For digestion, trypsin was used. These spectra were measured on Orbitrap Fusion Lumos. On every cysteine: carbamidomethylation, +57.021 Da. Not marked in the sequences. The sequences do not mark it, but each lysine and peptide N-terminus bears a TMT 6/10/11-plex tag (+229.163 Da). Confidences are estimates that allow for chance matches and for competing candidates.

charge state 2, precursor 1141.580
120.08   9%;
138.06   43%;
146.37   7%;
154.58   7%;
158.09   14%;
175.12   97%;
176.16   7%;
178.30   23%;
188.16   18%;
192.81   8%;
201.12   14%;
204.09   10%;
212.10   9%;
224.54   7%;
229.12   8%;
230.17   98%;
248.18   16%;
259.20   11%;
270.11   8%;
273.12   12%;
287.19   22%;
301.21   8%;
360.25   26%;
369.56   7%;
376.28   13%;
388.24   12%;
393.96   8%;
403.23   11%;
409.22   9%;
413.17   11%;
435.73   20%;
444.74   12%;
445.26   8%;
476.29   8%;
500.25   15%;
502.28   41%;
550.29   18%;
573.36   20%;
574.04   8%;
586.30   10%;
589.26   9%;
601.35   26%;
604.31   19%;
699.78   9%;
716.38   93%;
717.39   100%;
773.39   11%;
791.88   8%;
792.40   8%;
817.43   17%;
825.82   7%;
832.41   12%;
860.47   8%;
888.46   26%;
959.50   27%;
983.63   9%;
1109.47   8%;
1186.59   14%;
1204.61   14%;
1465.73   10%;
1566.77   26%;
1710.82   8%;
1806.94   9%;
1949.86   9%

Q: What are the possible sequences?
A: GTGGVDTAATGSVFDISNLDR
Estimated confidence: high
Close rivals: none found

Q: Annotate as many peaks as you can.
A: {"y_6+": 717.39, "intact tag": 230.17, "y_1+": 175.12, "b_6+": 716.38, "b_4+": 502.28, "b_9+": 959.50, "b_5+": 601.35, "a_2+": 360.25, "b_8+": 888.46, "y_15+": 1566.77, "b_1+": 287.19, "a_5+": 573.36, "y_5+": 604.31, "b_7+": 817.43, "y_4-NH3+": 500.25, "internal IS": 201.12, "y_1-NH3+": 158.09, "b_12-H2O+": 1186.59, "b_12+": 1204.61, "y_7+": 832.41, "y_2-NH3+": 273.12, "b_2+": 388.24, "a_1+": 259.20, "y_3+": 403.23, "y_14+": 1465.73, "y_5-H2O+": 586.30, "imm. F": 120.08, "b_3+": 445.26, "a_8+": 860.47, "internal DI": 229.12}

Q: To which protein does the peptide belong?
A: Creatine kinase U-type, mitochondrial (Ckmt1, P30275), residues 355 to 375.

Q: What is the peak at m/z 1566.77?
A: You are looking at y_15+ at m/z 1566.77, which corresponds to the last 15 residues (TAATGSVFDISNLDR), charge 1+.

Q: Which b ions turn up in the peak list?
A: b1, b2, b3, b4, b5, b6, b7, b8, b9 and b12.

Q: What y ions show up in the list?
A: y1, y3, y5, y6, y7, y14 and y15.